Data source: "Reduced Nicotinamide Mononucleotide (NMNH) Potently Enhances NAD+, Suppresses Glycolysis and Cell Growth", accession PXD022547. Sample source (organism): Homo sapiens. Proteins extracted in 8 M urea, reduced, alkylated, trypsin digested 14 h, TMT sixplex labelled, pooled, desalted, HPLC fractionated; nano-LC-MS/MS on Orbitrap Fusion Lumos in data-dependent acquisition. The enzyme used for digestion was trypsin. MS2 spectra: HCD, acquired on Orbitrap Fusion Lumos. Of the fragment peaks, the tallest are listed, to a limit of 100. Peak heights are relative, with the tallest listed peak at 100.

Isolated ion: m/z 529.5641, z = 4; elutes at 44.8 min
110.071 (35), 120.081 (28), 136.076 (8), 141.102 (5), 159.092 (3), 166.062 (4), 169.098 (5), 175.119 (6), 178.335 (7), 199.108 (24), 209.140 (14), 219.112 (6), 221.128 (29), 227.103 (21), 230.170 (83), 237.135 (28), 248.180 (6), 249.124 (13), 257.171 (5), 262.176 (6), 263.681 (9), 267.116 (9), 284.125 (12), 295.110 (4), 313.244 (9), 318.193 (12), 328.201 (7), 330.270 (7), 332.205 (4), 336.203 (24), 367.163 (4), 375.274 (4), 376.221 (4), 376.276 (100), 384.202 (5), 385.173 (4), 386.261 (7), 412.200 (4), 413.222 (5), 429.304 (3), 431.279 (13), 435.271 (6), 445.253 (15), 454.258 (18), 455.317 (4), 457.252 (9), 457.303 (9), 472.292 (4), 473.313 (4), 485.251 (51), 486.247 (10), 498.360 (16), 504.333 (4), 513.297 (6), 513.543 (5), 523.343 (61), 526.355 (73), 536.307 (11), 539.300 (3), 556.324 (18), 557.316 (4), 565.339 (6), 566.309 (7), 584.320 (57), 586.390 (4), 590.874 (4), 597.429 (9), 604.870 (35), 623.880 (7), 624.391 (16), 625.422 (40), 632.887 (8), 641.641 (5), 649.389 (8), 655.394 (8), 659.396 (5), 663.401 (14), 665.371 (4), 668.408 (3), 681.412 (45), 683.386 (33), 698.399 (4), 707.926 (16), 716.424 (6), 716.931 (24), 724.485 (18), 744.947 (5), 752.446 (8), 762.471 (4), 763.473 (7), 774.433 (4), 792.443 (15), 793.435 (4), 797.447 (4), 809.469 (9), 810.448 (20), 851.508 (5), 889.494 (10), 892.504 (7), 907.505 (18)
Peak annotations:
376.276 y1
230.170 intact tag
526.355 PAK(+229.16) internal
523.343 y2
584.320 b5
485.251 b4
681.412 y4
625.422 VPAK(+229.16) internal
110.071 imm H
604.870 b9²⁺
683.386 b6
221.128 a2
120.081 imm F
237.135 VH internal
716.931 y9²⁺
336.203 VHV internal
199.108 PE-CO internal
227.103 PE internal
810.448 y5
907.505 y6
556.324 a5
454.258 y6²⁺
624.391 y3
707.926 y9-H2O²⁺
445.253 y6-H2O²⁺
792.443 y5-H2O
209.140 VH-CO internal
663.401 y4-H2O
249.124 b2
284.125 PEG internal
889.494 y6-H2O
457.252 a4
809.469 PAK(+229.16)PEG internal
632.887 y7²⁺
655.394 a6
752.446 PAK(+229.16)PE internal
623.880 y7-H2O²⁺
566.309 b5-H2O
262.176 y2²⁺
435.271 VHVV internal
384.202 FVH internal
141.102 PA-CO internal
659.396 y8-H2O²⁺
169.098 PA internal
332.205 y4-H2O²⁺
793.435 y5-NH3
665.371 b6-H2O
385.173 PEGT internal
455.317 K(+229.16)P internal
668.408 y8²⁺
429.304 AK(+229.16) internal
Hits:
#1 TFVHVVPAK(+229.16)PEGTFK(+229.16) (0.99)
Chemical formula: C95[13C]8H161N21[15N]2O24
Calculated mass: 2114.2294 Da
Precursor error: -1.0 ppm
Explained intensity: 78%
Bond coverage: 12 of 14
Protein: Large ribosomal subunit protein bL27m (MRPL27, Q9P0M9)
Position in protein: 129-143